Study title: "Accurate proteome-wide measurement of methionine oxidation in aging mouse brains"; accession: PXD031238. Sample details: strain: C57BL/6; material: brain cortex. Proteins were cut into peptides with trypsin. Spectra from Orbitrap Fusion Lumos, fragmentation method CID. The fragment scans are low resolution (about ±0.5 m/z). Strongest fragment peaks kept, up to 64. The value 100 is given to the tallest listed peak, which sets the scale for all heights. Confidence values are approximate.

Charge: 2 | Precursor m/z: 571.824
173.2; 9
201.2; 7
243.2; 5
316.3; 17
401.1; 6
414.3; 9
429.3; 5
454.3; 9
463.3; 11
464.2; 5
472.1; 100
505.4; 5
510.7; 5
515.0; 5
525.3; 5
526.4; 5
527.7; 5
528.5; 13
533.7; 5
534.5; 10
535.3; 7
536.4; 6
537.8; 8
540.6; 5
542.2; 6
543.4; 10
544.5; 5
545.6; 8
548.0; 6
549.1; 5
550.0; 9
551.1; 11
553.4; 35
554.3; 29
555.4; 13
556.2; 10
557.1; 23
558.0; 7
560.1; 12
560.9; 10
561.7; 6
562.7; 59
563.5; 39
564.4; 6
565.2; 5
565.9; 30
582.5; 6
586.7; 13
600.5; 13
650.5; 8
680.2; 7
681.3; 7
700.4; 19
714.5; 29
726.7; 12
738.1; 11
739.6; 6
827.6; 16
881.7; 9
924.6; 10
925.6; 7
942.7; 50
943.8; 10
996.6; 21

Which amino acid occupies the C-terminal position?
K, lysine.

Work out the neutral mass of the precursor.
With 1.00728 as the proton mass, (m/z − 1.00728) × 2 = 1141.633 Da.

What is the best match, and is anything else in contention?
SIDLNKPIDK
Confidence: 0.99
Other candidates: none in contention

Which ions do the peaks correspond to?
472.1: y_8++ | 562.7: parent-H2O++ | 942.7: y_8+ | 714.5: y_6+ | 996.6: b_9+ | 316.3: b_3+ | 827.6: y_7+ | 528.5: y_9++ | 600.5: y_5+ | 924.6: y_8-H2O+ | 543.4: b_5+ | 943.8: y_8+ iso1 | 414.3: y_7++ | 173.2: a_2+ | 881.7: b_8+ | 454.3: y_4-H2O+ | 201.2: b_2+ | 582.5: y_5-H2O+ | 429.3: b_4+ | 526.4: b_5-NH3+ | 525.3: b_5-H2O+ | 544.5: b_5+ iso1

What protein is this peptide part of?
Dystrophia myotonica WD repeat-containing protein (Dmwd, Q08274), residues 145 to 154.

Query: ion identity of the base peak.
The peak at m/z 472.1 is the ion y_8++, which here means the last 8 residues (DLNKPIDK), charge 2+.